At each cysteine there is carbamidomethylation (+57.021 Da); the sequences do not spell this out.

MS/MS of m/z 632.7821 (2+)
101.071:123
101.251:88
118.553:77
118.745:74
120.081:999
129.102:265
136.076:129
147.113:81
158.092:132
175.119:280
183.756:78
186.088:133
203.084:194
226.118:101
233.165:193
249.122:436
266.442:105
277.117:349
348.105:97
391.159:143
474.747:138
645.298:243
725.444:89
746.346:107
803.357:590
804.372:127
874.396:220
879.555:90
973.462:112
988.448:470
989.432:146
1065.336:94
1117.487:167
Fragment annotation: 175.119 y1, 645.298 y5, 746.346 y6, 803.357 y7, 874.396 y8, 988.448 y9, 1117.487 y10, 277.117 b2, 391.159 b3, 158.092 y1-NH3, 249.122 a2, 186.088 NA internal, 120.081 F immonium, 136.076 Y immonium
Best candidate: FENAGTGYYSR
Match probability: 99%
Other possibilities: nothing close
Modified residues: none | Chemical formula: C56H77N15O19 | Precursor error: -1.9 ppm | Backbone bonds with an ion: 7 of 10 | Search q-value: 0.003 | Precursor neutral mass: 1263.550 Da | Peptide ends: one end was not made by the enzyme

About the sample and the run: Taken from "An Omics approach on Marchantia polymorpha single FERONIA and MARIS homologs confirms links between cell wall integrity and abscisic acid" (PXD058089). Organism: Marchantia polymorpha. Sample details: run type: fraction series; material: thallus with rhizoids; pooled conditions: Tak-1, Tak-2, Mpfer-1, Mpmri-1; extract: strong cation exchange fractionation; fraction: SCX fraction 7. Protease for the digest: trypsin. Instrument = Q Exactive Plus; fragmentation = HCD.